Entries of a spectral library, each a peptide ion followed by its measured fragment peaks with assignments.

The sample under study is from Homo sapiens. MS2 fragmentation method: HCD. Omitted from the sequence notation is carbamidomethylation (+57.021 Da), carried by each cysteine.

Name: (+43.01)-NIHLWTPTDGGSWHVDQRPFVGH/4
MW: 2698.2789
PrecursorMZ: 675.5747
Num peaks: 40
213.099 289 y2
251.149 216 internal IH
292.129 316
408.198 880 b3
412.215 178 y7-NH3^2+
420.726 916 y7^2+
521.283 879 b4
526.922 220 y14^3+
536.310 179
556.286 223 y5
573.310 289
596.303 397 y10^2+
631.298 741 y17^3+
645.434 230
664.370 210
666.029 432
666.363 923
671.322 197 parent-NH3^4+
672.378 180
679.356 186
685.375 203
707.361 478 b5
739.347 718
789.880 566 y14^2+
790.388 999 y14^2+ isotope
808.408 723 b6
840.449 457 y7
847.392 819 y15^2+
848.408 290
897.916 495 y16^2+
902.411 329
903.412 333
946.443 732 y17^2+
949.003 288
949.507 459
955.480 323 y8
1015.483 181
1054.542 252 y9
1168.529 478
1170.533 193
Assignment confidence: very high

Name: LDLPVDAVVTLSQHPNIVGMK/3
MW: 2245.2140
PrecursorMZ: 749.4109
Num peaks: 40
129.102 83 y1-H2O
147.113 139 y1
169.133 709 internal PV-CO
183.113 276
187.071 91 internal DA
197.128 235 internal PV
201.123 332 a2
229.118 604 b2
286.139 320 internal VDA
296.196 175
312.155 698 internal PVD
335.175 388 y3
355.199 93
383.192 538 internal PVDA
385.207 144 internal VDAV
434.243 216 y4
454.266 127
482.261 428 internal PVDAV
581.327 213 internal PVDAVV
612.326 105 y11^2+
635.677 122 y18^3+
661.368 108 y6
662.857 156 y12^2+
712.388 260 y13^2+
758.422 999 y7
761.921 81 y14^2+
762.426 97 y14^2+ isotope
797.443 101 y15^2+
854.956 278 y16^2+
877.467 140
895.481 371 y8
904.494 91 y17^2+
951.491 88
953.018 159 y18^2+
1006.521 111 y9-NH3
1110.571 465 y10
1223.646 176 y11
1224.664 90
1324.702 383 y12
1423.768 218 y13
Assignment confidence: very high

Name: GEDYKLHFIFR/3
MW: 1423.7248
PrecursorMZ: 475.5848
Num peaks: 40
120.082 282 imm F
129.102 178
141.066 181
143.118 182
159.077 362 a2
175.119 143 y1
187.072 355 b2
215.140 81
239.095 206
295.103 136
322.131 304
322.189 70 y2
357.649 160
369.124 364
371.648 260
380.161 72
393.660 230
408.209 72
435.275 242 y3
445.180 148
450.573 283
451.242 142
454.188 666
467.195 231
480.793 140 y7^2+
496.753 166
497.247 142
523.243 213
554.282 759
562.323 322 y8^2+
569.284 219
582.342 360 y4
610.828 143 y9-H2O^2+
619.838 999 y9^2+
627.758 450
654.370 74
682.371 500
719.398 232 y5
760.300 84
832.485 185 y6
Assignment confidence: very high

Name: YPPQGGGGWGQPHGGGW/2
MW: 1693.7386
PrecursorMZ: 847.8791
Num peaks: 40
129.103 106
136.076 340 imm Y
226.120 98 internal PQ
233.129 547 a2
261.124 423 b2
323.172 69 internal PPQ
482.238 68
486.236 85 b4
513.223 78 y5
523.208 70
610.276 533 y6
688.815 78 b14^2+
699.424 98
717.820 383 y15^2+
749.688 77
757.841 64 y16-NH3^2+
766.348 999 y16^2+
787.716 82
795.355 98 y8
807.916 62
808.414 82
825.367 80
900.429 138
900.769 71
906.768 82
922.417 143
938.561 144
939.547 80
971.487 86
972.151 77
981.427 61 y9
1055.992 65
1059.514 114
1085.484 143 b11
1152.502 63 y12
1180.574 145
1181.057 118
1209.524 242 y13
1320.570 69
1434.634 849 y15
Assignment confidence: very high

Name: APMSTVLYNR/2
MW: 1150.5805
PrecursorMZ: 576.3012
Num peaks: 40
120.082 160
129.102 104
136.076 96 imm Y
141.103 323 a2
153.103 123
159.113 38
169.098 400 b2
175.120 184 y1
187.108 65
201.107 174 internal PM-CO
219.150 102
229.101 135 internal PM
239.097 141
282.128 92 b3-H2O
285.011 183
288.203 153
299.063 136
316.135 39 internal PMS
355.071 673
373.081 63
452.228 201 y3
505.240 115
522.768 37
523.225 92
531.774 130 y9-H2O^2+
540.781 345 y9^2+
545.306 351
565.312 400 y4
664.380 370 y5
676.347 296
765.427 417 y6
775.420 92
816.432 91
836.452 122
852.460 999 y7
931.434 70
965.498 146 y8-H2O
966.488 58
983.499 715 y8
1052.532 118
Assignment confidence: very high